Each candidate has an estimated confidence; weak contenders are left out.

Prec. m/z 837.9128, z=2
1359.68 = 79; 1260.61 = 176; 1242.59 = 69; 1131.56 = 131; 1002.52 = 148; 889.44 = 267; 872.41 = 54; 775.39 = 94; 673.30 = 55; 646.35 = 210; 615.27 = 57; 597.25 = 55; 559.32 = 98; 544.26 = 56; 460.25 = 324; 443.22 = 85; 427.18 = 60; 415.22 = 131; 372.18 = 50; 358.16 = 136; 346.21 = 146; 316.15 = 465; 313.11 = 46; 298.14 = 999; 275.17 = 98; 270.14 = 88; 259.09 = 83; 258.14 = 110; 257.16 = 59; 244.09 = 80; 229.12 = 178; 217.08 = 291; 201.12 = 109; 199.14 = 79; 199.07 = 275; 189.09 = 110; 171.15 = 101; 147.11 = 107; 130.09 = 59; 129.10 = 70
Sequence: DTVVEEINESVNAQK [99%]
PTMs: none
Elemental formula: C69H115N19O29
Monoisotopic mass: 1673.8108 Da
Intensity explained: 94%
Cleavages seen: 13 of 14
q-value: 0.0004
Ion assignments: 147.11 [y1] | 275.17 [y2] | 346.21 [y3] | 460.25 [y4] | 559.32 [y5] | 646.35 [y6] | 775.39 [y7] | 889.44 [y8] | 1002.52 [y9] | 1131.56 [y10] | 1260.61 [y11] | 1359.68 [y12] | 217.08 [b2] | 316.15 [b3] | 415.22 [b4] | 544.26 [b5] | 673.30 [b6] | 129.10 [y1-H2O] | 130.09 [y1-NH3] | 257.16 [y2-H2O] | 258.14 [y2-NH3] | 443.22 [y4-NH3] | 872.41 [y8-NH3] | 1242.59 [y11-H2O] | 199.07 [b2-H2O] | 298.14 [b3-H2O] | 189.09 [a2] | 171.15 [int. VV-CO] | 199.14 [int. VV] | 201.12 [int. TV] | 229.12 [int. VE] | 244.09 [int. NE] | 259.09 [int. EE] | 358.16 [int. VEE]

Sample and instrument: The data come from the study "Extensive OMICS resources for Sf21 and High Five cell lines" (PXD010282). The study covers Spodoptera frugiperda and Trichoplusia ni. Conditions of this sample: strain: Sf21; material: cells; extract: tryptic peptides, high pH reversed-phase prefractionated; method: MaxQuant Andromeda peak list, HCD FTMS. Digestion was done with trypsin. The software merged each recognised isotope cluster into one peak at charge 1.